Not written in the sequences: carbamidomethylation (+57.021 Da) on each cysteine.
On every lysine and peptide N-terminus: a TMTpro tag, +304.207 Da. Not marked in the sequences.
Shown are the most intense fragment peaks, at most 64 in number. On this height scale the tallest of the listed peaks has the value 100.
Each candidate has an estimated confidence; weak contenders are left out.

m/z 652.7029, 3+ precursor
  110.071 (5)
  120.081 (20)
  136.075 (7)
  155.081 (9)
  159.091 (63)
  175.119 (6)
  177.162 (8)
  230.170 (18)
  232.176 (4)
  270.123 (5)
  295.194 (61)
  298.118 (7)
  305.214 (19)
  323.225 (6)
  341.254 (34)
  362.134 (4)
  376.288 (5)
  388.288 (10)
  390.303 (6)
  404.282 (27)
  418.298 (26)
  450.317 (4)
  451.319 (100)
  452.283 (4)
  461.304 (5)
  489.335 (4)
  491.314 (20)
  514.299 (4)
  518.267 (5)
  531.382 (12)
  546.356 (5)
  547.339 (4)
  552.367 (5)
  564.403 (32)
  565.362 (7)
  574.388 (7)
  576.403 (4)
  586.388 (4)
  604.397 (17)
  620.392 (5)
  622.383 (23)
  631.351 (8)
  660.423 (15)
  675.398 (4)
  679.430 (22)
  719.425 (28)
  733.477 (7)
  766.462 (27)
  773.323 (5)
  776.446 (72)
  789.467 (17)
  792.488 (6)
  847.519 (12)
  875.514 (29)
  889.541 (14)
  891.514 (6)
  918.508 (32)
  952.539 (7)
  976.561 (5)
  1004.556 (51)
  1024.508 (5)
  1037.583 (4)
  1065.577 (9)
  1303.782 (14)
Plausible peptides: {"VSIDGVEWSDIK": 0.99}
Molecular formula: C76[13C]14H144N16[15N]4O27; Intensity explained: 53%; Precursor neutral mass: 1955.087 Da
Peak annotations:
159.09 imm W
305.21 whole tag
376.29 a1
404.28 b1
451.32 y1
491.31 b2
564.40 y2
576.40 a3
586.39 b3-H2O
604.40 b3
679.43 y3
719.43 b4
766.46 y4
776.45 b5
847.52 a6
875.51 b6
952.54 y5
976.56 a7
1004.56 b7
Probably mixed in: LIEEEFPGIGNK/3 at m/z 652.04, with b2 531.38, y2 565.36, y3 622.38, b3 660.42, b4 789.47, y5 792.49, y6 889.54, b5 918.51, b6 1065.58

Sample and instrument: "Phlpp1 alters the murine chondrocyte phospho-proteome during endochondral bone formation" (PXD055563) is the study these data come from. Organism: Mus musculus. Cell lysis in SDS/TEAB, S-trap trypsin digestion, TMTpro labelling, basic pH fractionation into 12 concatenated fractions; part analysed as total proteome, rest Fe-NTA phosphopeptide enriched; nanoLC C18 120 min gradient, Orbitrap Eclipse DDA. Sample details: material: chondrocytes; extract: total protein (unenriched); fraction: 03. Cleaved with trypsin.